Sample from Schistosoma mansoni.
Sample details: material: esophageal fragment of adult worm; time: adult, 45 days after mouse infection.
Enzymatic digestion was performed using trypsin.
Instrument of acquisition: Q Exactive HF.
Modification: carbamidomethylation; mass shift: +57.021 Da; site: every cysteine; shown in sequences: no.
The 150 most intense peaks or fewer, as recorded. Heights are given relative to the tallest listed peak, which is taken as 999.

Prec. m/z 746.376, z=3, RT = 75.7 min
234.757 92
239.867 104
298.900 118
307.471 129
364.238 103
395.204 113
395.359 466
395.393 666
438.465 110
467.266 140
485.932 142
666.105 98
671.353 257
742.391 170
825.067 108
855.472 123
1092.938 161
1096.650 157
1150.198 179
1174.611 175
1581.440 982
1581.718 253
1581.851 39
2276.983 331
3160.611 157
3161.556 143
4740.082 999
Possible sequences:
- SAEENNPIGQTGLALAYLYGR | low, 60%
Matched peaks: y3 = 395.204; y5 = 671.353; y6 = 742.391; y7 = 855.472